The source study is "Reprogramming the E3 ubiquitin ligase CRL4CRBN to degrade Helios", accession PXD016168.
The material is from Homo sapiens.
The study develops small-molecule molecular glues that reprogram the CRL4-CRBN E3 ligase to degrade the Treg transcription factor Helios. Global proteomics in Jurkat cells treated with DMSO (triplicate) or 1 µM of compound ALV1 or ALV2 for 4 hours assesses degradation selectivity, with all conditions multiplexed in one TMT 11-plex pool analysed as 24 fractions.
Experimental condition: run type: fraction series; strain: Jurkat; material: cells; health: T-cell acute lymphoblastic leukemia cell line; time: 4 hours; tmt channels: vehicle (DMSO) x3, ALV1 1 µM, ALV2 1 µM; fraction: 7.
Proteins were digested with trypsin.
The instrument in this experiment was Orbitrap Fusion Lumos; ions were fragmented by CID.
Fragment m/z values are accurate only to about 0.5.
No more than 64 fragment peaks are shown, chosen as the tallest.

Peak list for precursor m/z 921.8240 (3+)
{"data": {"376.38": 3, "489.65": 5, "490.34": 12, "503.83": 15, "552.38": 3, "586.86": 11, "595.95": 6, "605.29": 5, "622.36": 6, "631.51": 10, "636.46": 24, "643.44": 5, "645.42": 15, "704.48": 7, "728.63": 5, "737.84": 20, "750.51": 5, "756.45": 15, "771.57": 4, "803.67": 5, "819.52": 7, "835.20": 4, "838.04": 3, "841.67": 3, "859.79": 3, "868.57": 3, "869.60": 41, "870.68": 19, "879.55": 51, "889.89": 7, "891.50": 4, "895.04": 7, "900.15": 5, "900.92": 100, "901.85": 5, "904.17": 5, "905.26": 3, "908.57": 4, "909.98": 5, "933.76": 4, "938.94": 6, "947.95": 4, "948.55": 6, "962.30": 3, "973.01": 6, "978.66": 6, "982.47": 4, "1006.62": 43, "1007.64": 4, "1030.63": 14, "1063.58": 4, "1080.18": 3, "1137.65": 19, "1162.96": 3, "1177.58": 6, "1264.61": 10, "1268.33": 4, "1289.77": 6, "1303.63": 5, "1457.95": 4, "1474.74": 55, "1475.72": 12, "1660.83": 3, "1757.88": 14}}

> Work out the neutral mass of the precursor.
Neutral mass: 2762.450 Da; formula: (m/z − 1.00728) × 3.

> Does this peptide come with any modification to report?
Yes. To be listed: a TMT 6/10/11-plex tag on the N-terminus and a TMT 6/10/11-plex tag on K21.

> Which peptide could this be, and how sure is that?
* [TMT6plex]-EIGNLLHPSVPISNDEDVDNK[TMT6plex] [99%]

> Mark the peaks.
| m/z | ion |
|---|---|
| 376.38 | y1 |
| 490.34 | y2 |
| 605.29 | y3 |
| 704.48 | y4 |
| 819.52 | y5 |
| 948.55 | y6 |
| 1063.58 | y7 |
| 1177.58 | y8 |
| 1264.61 | y9 |
| 1474.74 | y11 |
| 737.84 | y11(2+) |
| 1660.83 | y13 |
| 1757.88 | y14 |
| 879.55 | y14(2+) |
| 947.95 | y15(2+) |
| 643.44 | b4 |
| 756.45 | b5 |
| 869.60 | b6 |
| 1006.62 | b7 |
| 503.83 | b7(2+) |
| 552.38 | b8(2+) |
| 595.95 | b9(2+) |
| 1289.77 | b10 |
| 645.42 | b10(2+) |
| 750.51 | b12(2+) |
| 908.57 | b15(2+) |
| 973.01 | b16(2+) |
| 1030.63 | b17(2+) |
| 1080.18 | b18(2+) |
| 586.86 | b9-H2O(2+) |
| 636.46 | b10-H2O(2+) |
| 978.66 | a7 |
| 1137.65 | b19(2+) or y19-H2O(2+) |
| 870.68 | b6 isotope |
| 1007.64 | b7 isotope |
| 1475.72 | y11 isotope |

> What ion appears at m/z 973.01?
The peak at m/z 973.01 is the ion b16(2+), which here means the first 16 residues (EIGNLLHPSVPISNDE), charge 2+.

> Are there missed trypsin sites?
The peptide contains none.

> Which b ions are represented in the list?
b4, b5, b6, b7, b8, b9, b10, b12, b15, b16, b17 and b18.

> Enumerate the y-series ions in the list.
y1, y2, y3, y4, y5, y6, y7, y8, y9, y11, y13, y14 and y15.